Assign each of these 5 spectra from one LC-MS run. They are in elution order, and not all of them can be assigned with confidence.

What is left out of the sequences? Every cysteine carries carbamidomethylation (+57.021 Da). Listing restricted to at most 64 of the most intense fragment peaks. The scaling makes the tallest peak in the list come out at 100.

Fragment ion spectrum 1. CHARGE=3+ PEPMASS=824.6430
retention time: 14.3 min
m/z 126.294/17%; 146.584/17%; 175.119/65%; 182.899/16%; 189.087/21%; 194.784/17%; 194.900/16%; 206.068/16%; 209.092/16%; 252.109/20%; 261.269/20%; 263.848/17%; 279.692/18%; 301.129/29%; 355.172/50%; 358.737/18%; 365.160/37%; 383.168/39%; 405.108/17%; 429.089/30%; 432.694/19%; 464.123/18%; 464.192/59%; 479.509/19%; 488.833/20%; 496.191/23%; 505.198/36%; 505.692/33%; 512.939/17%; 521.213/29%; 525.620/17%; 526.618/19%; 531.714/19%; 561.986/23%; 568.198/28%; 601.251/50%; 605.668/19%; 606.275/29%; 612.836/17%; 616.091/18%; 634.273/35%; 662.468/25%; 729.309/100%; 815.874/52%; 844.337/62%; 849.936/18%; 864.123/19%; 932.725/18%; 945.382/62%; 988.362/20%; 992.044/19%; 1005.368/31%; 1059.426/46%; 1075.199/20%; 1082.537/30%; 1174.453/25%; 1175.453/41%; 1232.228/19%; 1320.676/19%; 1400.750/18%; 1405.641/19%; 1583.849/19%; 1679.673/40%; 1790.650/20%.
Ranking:
#1 STGHGGHCTN[Deamidated]CQDNTDGAHCER, probability 50%
#2 STGHGGHCTNCQ[Deamidated]DNTDGAHCER, probability 40%
Neutral mass: 2470.907 Da
Fragment assignments for the leading candidate:
m/z 175.119: y1
m/z 189.087: b2
m/z 252.109: int GHG
m/z 301.129: y4 2+
m/z 355.172: a4
m/z 365.160: y6 2+
m/z 383.168: b4
m/z 464.192: y3
m/z 505.692: b10 2+
m/z 521.213: y9-H2O 2+
m/z 601.251: y4
m/z 606.275: a7
m/z 634.273: b7
m/z 729.309: y6
m/z 844.337: y7
m/z 945.382: y8
m/z 988.362: y16 2+
m/z 1059.426: y9
m/z 1174.453: y10

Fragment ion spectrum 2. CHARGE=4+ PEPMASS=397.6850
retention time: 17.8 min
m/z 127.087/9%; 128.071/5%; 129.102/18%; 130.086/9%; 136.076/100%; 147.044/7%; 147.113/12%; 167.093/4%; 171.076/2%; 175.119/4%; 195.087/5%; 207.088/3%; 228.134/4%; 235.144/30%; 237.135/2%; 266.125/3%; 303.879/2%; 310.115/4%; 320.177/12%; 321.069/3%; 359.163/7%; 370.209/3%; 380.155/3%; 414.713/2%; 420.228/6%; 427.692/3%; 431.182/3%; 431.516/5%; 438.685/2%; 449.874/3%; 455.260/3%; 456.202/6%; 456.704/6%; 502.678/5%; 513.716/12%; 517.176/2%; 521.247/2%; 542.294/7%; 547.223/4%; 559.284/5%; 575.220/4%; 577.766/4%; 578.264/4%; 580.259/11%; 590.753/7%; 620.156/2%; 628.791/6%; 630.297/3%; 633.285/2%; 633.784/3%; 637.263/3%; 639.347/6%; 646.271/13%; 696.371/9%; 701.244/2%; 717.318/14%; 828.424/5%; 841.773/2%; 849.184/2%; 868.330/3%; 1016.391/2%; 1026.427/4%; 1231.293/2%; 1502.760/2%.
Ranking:
#1 [Carbamyl]-YVQKDGHHCCLK, probability 99%
Molecular formula: C66H102N22O20S2; Bond coverage: 8 of 11; Neutral mass: 1586.711 Da
Fragment assignments:
m/z 129.102: y1-H2O
m/z 130.086: y1-NH3
m/z 136.076: immonium Y
m/z 147.113: y1
m/z 167.093: int GH-CO
m/z 195.087: int GH
m/z 228.134: int VQ
m/z 310.115: int DGH
m/z 321.069: int CC
m/z 359.163: y5 2+
m/z 420.228: y3
m/z 427.692: y6 2+
m/z 456.202: y7 2+
m/z 456.704: y7 2+ isotope
m/z 513.716: y8 2+
m/z 577.766: y9 2+
m/z 578.264: y9 2+ isotope
m/z 580.259: y4
m/z 633.285: y10-NH3 2+
m/z 633.784: y10-NH3 2+ isotope
m/z 717.318: y5
m/z 1026.427: y8

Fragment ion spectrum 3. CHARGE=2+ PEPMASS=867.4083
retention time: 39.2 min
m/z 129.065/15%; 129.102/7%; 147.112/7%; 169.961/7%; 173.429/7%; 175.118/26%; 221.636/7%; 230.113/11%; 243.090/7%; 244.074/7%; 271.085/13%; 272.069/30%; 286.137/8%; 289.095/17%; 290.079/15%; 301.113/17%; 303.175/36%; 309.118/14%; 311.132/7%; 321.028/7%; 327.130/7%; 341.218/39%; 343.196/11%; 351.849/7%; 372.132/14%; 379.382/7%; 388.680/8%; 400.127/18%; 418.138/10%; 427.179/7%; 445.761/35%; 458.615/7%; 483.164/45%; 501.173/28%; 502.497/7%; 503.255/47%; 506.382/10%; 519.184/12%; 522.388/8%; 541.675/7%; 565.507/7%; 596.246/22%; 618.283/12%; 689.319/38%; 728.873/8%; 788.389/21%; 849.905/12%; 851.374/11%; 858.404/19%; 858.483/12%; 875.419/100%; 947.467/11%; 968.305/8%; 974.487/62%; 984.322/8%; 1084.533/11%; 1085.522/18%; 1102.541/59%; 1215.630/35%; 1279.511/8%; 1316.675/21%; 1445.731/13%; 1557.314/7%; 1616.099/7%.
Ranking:
#1 QCQ[Deamidated]TLQVSVADAEQR, probability 90%
#2 Q[Deamidated]CQTLQVSVADAEQR, probability 5%
Molecular formula: C69H116N22O28S; Bond coverage: 12 of 14; Neutral mass: 1732.802 Da
Fragment assignments for the leading candidate:
m/z 175.118: y1
m/z 271.085: b2-H2O
m/z 272.069: b2-NH3
m/z 286.137: int VAD
m/z 289.095: b2
m/z 290.079: int CQ[Deamidated]
m/z 303.175: y2
m/z 341.218: int LQV
m/z 343.196: int TLQ
m/z 400.127: b3-H2O
m/z 418.138: b3
m/z 501.173: b4-H2O
m/z 503.255: y4
m/z 519.184: b4
m/z 618.283: y5
m/z 689.319: y6
m/z 788.389: y7
m/z 858.404: prec-H2O 2+
m/z 875.419: y8
m/z 974.487: y9
m/z 1084.533: y10-H2O
m/z 1085.522: y10-NH3
m/z 1102.541: y10
m/z 1215.630: y11
m/z 1316.675: y12

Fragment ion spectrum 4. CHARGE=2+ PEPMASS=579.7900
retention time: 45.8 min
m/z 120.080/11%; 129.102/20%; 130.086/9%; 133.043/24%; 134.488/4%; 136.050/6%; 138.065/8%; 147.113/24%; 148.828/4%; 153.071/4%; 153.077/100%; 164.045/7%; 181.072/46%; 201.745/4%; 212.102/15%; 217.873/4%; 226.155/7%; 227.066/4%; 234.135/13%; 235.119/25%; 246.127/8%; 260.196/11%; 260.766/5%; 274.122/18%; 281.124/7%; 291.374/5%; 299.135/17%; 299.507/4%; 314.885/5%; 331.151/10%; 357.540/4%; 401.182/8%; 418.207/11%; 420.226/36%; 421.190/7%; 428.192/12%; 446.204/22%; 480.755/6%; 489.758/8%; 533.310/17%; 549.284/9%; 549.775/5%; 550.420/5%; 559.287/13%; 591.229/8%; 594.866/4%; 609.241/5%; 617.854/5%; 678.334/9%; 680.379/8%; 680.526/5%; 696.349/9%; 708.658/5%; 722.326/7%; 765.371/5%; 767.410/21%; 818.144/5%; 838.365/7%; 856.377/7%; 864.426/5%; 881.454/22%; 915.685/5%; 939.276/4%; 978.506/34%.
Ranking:
#1 [Carbamyl]-HPNSFICLK, probability 99%
Molecular formula: C51H79N15O14S; Bond coverage: 8 of 8; Neutral mass: 1157.565 Da
Fragment assignments:
m/z 120.080: immonium F
m/z 129.102: y1-H2O
m/z 130.086: y1-NH3
m/z 133.043: immonium C(cam)
m/z 147.113: y1
m/z 153.077: a1
m/z 181.072: b1
m/z 212.102: int PN
m/z 246.127: int IC-CO
m/z 260.196: y2
m/z 274.122: int IC
m/z 281.124: int PNS-H2O
m/z 299.135: int PNS
m/z 420.226: y3
m/z 421.190: int FIC
m/z 446.204: int PNSF
m/z 480.755: y8-H2O 2+
m/z 489.758: y8 2+
m/z 533.310: y4
m/z 559.287: int PNSFI
m/z 609.241: b5-NH3
m/z 680.379: y5
m/z 722.326: b6-NH3
m/z 767.410: y6
m/z 864.426: y7-NH3
m/z 881.454: y7
m/z 978.506: y8

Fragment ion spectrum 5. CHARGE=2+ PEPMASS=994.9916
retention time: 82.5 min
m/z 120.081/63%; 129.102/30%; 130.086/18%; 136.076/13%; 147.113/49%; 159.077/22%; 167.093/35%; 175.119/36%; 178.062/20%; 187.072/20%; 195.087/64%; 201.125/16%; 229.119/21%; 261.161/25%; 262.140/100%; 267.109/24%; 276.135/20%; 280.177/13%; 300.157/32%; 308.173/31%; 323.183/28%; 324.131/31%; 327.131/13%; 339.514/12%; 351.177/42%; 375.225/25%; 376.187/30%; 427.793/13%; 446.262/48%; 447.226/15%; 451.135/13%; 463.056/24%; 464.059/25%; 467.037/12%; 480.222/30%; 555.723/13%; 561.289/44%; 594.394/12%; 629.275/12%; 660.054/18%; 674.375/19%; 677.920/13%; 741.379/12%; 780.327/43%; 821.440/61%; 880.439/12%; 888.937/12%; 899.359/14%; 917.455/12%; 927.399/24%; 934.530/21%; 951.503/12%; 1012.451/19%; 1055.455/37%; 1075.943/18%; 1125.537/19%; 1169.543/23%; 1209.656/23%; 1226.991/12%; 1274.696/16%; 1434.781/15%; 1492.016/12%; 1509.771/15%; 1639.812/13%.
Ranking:
#1 [Carbamyl]-IGHENGEFQIFLDALDK, probability 99%
Molecular formula: C89H133N23O29; Bond coverage: 12 of 16; Neutral mass: 1987.969 Da
Fragment assignments:
m/z 120.081: immonium F
m/z 129.102: a1
m/z 130.086: y1-NH3
m/z 147.113: y1
m/z 159.077: int GE-CO
m/z 167.093: int GH-CO
m/z 187.072: int GE
m/z 195.087: int GH
m/z 201.125: int LD-CO
m/z 229.119: int LD
m/z 261.161: int IF
m/z 262.140: y2
m/z 267.109: int HE
m/z 276.135: int FQ
m/z 300.157: int LDA
m/z 323.183: a3
m/z 324.131: int GHE
m/z 351.177: b3
m/z 375.225: y3
m/z 376.187: int FLD
m/z 446.262: y4
m/z 447.226: int FLDA
m/z 480.222: b4
m/z 561.289: y5
m/z 674.375: y6
m/z 780.327: b7
m/z 821.440: y7
m/z 927.399: b8
m/z 934.530: y8
m/z 1055.455: b9
m/z 1209.656: y10
m/z 1509.771: y13

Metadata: The sample under study is from Homo sapiens. Sample conditions: clinical group: histologically normal; time: adult; material: esophagus; extract: basic reversed-phase peptide fractionation; method: basic reversed-phase fractionation, LTQ Orbitrap Elite; fraction: 19. Proteolytic enzyme: trypsin. Fragmentation method: HCD.